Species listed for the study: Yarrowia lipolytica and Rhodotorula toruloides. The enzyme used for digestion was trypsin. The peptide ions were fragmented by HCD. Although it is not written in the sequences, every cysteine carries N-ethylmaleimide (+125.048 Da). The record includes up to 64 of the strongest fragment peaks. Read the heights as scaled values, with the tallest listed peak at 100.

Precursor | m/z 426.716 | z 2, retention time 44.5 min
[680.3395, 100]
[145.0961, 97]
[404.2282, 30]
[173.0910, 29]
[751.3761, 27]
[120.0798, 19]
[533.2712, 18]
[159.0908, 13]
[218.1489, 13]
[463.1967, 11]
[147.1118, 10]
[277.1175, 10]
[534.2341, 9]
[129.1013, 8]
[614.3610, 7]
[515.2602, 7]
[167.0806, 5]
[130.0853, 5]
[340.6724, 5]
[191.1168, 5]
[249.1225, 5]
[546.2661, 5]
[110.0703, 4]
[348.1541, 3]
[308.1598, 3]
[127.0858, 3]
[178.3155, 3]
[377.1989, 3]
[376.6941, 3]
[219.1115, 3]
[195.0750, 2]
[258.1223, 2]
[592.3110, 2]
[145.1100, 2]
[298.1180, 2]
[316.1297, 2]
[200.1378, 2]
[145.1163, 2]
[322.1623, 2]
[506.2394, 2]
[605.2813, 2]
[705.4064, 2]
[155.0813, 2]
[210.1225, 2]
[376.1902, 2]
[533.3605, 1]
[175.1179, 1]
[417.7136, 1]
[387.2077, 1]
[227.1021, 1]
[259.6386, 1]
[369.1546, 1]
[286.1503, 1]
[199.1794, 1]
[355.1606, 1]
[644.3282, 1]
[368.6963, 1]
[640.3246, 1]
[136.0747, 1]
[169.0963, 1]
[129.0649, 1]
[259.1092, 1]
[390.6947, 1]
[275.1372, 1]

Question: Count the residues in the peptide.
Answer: It contains 7 residues.

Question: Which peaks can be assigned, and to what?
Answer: 147.1118 y(1), 218.1489 y(2), 404.2282 y(3), 533.2712 y(4), 680.3395 y(5), 340.6724 y(5)(2+), 751.3761 y(6), 376.1902 y(6)(2+), 173.0910 b(2), 129.1013 y(1)-H2O, 130.0853 y(1)-NH3, 200.1378 y(2)-H2O, 515.2602 y(4)-H2O, 155.0813 b(2)-H2O, 145.0961 a(2), 417.7136 prec-H2O(2+), 191.1168 AF-CO internal, 219.1115 AF internal, 249.1225 FE-CO internal, 258.1223 WA internal, 259.1092 FE-H2O internal, 277.1175 FE internal, 298.1180 EW-H2O internal, 316.1297 EW internal, 348.1541 AFE internal, 463.1967 FEW internal, 534.2341 AFEW internal, 120.0798 imm. F, 159.0908 imm. W

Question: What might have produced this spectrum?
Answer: TAFEWAK (secure)

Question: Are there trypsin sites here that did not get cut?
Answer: Zero.

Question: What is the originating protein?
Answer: RHTO0S28e00584g1_1 (RHTO0S_28e00584g, A0A061BRA2, Rhodotorula toruloides), residues 379 to 385 (other genes whose proteins hold it: 2).